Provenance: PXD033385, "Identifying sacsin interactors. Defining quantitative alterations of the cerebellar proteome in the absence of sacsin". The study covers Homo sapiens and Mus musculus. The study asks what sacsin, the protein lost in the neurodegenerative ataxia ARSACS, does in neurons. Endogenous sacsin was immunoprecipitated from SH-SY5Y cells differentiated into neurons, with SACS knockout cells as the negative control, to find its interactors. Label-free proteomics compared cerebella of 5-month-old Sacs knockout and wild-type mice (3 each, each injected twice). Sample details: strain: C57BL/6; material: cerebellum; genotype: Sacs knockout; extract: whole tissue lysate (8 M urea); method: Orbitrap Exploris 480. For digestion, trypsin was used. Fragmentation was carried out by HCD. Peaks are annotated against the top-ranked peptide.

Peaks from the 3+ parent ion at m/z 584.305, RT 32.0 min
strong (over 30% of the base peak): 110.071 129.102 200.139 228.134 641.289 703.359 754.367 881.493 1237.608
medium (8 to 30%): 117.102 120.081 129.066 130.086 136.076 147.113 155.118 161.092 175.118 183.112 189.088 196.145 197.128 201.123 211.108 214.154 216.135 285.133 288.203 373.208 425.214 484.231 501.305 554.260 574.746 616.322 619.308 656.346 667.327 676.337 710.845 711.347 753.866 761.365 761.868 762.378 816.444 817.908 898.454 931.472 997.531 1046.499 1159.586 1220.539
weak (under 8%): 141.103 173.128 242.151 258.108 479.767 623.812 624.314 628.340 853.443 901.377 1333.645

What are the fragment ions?
136.076 (imm. Y), 173.128 (int IS-CO), 175.118 (y1), 183.112 (int IS-H2O), 200.139 (a2), 201.123 (int IS), 211.108 (b2-NH3), 216.135 (int SK), 228.134 (b2), 425.214 (y3), 554.260 (y4), 619.308 (y11++), 641.289 (y5), 753.866 (y14-NH3++), 754.367 (y6), 762.378 (y14++), 817.908 (y15-NH3++), 853.443 (y7), 898.454 (b9), 997.531 (b10), 1237.608 (y11)

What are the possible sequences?
VQASKPASEVISEYSR - very high, 99%